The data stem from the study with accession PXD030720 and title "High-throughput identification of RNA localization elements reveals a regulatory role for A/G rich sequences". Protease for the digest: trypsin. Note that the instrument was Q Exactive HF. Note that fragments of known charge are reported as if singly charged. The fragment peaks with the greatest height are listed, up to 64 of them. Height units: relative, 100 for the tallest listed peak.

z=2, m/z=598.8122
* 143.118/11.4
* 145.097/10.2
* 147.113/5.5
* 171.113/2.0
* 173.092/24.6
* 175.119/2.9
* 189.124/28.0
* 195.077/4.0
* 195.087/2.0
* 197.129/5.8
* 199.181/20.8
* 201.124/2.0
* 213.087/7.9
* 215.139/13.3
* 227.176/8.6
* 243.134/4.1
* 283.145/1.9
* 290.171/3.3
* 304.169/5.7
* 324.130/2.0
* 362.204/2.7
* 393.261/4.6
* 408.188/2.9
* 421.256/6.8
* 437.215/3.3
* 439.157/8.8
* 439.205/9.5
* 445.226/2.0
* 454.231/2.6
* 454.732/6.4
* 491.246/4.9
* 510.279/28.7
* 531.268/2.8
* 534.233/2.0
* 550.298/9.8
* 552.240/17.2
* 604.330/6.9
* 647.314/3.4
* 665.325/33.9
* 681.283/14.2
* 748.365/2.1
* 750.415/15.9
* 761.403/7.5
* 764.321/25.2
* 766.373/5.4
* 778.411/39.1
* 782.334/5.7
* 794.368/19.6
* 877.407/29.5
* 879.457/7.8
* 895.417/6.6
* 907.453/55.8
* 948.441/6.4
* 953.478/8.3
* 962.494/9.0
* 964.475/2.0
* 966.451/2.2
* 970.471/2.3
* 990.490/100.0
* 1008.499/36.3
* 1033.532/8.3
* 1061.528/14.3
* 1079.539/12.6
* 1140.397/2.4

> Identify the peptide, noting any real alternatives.
1) IIGHEDLETAV (very high)

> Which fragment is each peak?
189.124 y2+; 290.171 y3+; 227.176 b2+; 421.256 b4+; 550.298 b5+; 665.325 b6+; 778.411 b7+; 907.453 b8+; 454.231 b8++; 1008.499 b9+; 1079.539 b10+; 171.113 y2-H2O+; 895.417 y8-H2O+; 445.226 b8-H2O++; 990.490 b9-H2O+; 1061.528 b10-H2O+; 531.268 b10-H2O++; 199.181 a2+; 393.261 a4+; 750.415 a7+; 879.457 a8+; 145.097 int TA-CO; 173.092 int TA; 195.087 int GH; 215.139 int LE-CO; 243.134 int LE; 324.130 int GHE; 437.215 int IGHE; 439.157 int GHED

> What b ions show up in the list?
b2, b4, b5, b6, b7, b8, b9 and b10.

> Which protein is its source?
Diacylglycerol kinase iota (Dgki, D3YWQ0), residues 1040 to 1050.

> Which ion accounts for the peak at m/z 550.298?
m/z 550.298 corresponds to b5+, i.e. the first 5 residues (IIGHE), charge 1+.

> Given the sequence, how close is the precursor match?
With a calculated m/z of 598.8115, the error comes to +1.2 ppm.